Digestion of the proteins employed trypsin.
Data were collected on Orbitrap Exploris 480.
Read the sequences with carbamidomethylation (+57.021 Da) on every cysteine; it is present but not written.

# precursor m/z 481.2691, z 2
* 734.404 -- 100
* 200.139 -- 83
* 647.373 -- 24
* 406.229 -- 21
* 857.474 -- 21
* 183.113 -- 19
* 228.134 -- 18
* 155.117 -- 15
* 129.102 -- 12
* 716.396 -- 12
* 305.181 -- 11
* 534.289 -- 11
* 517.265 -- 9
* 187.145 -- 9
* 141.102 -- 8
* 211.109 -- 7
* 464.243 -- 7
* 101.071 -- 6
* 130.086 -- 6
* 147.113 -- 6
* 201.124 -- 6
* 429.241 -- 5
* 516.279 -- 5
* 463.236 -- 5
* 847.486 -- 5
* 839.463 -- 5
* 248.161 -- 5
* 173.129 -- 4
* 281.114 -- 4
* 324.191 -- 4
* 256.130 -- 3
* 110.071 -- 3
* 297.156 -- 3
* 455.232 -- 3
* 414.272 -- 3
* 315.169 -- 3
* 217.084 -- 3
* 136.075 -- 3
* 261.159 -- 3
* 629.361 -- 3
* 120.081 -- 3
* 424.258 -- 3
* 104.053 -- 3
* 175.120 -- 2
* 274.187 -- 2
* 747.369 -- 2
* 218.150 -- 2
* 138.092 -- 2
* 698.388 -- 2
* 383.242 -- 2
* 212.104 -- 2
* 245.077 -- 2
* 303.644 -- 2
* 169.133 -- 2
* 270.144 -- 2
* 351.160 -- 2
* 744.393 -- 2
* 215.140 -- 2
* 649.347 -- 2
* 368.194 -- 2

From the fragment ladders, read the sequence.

The precursor ion at m/z 481.2691 carries charge 2+, so its neutral mass is 960.524 Da.

y series, read from the C-terminus, beginning at water plus a proton (19.018):
y1 147.113: +128.095 = K
y2 248.161: +101.048 = T
y3 305.181: +57.020 = G
y4 406.229: +101.048 = T
y5 534.289: +128.060 = Q
y6 647.373: +113.084 = L/I
y7 734.404: +87.031 = S
y8 847.486: +113.082 = L/I
From the end of the y ladder to the whole peptide (MH+): 114.04 = N

The b series is read from the N-terminus and starts from a proton (1.007):
b2 228.134: +227.127 = a gap, perhaps A + R, or L/I + N, or Q + V
b3 315.169: +87.035 = S

NLSLQTGTK, calculated mass 960.524 Da, is the peptide that was matched. The steps do not tell L from I, so the letters chosen there are not shown by the ladders.

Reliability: confident
Assignments: 101.071 immonium Q; 129.102 y1-H2O+; 130.086 y1-NH3+; 147.113 y1+; 173.129 int. LS-CO; 183.113 int. LS-H2O; 200.139 a2+; 201.124 int. LS; 211.109 b2-NH3+; 228.134 b2+; 248.161 y2+; 297.156 b3-H2O+; 305.181 y3+; 315.169 b3+; 324.191 y6++; 406.229 y4+; 516.279 y5-H2O+; 517.265 y5-NH3+; 534.289 y5+; 629.361 y6-H2O+; 647.373 y6+; 716.396 y7-H2O+; 734.404 y7+; 847.486 y8+